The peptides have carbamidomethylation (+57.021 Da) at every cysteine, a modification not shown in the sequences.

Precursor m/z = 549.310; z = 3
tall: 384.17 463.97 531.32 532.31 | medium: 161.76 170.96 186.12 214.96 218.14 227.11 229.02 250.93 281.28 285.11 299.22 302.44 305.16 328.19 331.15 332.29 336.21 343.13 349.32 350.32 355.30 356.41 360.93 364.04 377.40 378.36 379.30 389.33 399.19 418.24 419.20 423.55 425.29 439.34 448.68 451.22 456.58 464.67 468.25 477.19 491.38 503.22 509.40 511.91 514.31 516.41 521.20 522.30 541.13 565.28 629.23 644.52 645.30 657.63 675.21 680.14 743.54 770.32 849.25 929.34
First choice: VNGIQFDEVLISLAK
Confidence: 99%
Chemical formula: C75H124N18O23; Backbone bonds with an ion: 7 of 14; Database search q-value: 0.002; Measured neutral mass: 1644.908 Da; Order not shown by the fragments: V1-I4, Q5-E8, A14-K15
Fragment annotation: 218.14 y2+ +AK, 331.15 y3+ +L, 418.24 y4+ +S, 531.32 y5+ +I, 644.52 y6+ +L, 743.54 y7+ +V, 384.17 b4+, 514.31 y5-NH3+, 186.12 a2+, 419.20 y4+ isotope

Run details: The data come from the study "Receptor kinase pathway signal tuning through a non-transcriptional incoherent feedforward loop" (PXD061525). The sample was sourced from Arabidopsis thaliana. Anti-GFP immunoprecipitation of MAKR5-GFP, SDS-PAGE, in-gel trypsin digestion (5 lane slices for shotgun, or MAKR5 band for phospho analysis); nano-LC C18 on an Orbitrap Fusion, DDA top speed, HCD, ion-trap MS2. Sample details: treatment: CLE45 peptide; material: roots; dose: 20 nM; time: 3 h treatment; extract: anti-GFP immunoprecipitate, gel lane 15-250 kDa. Peptides were produced with trypsin as the protease. These spectra were measured on Orbitrap Fusion. Fragment tolerance: 0.5 m/z.